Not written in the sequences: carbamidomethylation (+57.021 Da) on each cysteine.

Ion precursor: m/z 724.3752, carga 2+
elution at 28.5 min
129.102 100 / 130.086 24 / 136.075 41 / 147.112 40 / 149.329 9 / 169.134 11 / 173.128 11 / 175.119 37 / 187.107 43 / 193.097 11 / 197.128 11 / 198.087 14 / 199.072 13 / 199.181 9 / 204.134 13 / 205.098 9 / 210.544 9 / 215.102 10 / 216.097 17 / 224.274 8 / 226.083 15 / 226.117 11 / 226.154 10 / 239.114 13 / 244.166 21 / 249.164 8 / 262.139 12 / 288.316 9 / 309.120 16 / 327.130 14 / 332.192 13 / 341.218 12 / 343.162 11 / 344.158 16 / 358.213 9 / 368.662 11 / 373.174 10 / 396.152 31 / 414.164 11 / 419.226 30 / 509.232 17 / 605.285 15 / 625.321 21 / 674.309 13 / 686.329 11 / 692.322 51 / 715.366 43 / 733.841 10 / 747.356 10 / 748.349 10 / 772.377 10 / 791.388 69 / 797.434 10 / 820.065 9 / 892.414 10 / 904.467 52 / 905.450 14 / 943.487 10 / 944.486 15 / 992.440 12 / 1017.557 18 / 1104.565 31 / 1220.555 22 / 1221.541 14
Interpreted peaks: 129.102 is y1-H2O, 130.086 is y1-NH3, 147.112 is y1, 187.107 is y2-NH3, 198.087 is b2-H2O, 199.072 is b2-NH3, 204.134 is y2, 216.097 is b2, 327.130 is b3-NH3, 332.192 is y4, 344.158 is b3, 373.174 is internal-VSGE, 414.164 is b4-NH3, 419.226 is y5, 605.285 is y7, 674.309 is y8-H2O, 692.322 is y8, 715.366 is parent-H2O++, 791.388 is y9, 904.467 is y10, 1017.557 is y11
Top candidate: QSQSLIVSGESGAGK
Estimated probability: 0.99
Share of listed intensity explained: 51%
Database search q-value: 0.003
Order not shown by the fragments: Q1-S2, G9-E10, G12-A13

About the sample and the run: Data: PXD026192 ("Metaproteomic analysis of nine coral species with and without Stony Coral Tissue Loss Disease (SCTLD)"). Sample details: organism: Meandrina meandrites; material: coral nubbin (tissue with skeleton). Proteins were cut into peptides with trypsin. The mass spectrometer used for acquisition was Orbitrap Fusion Lumos.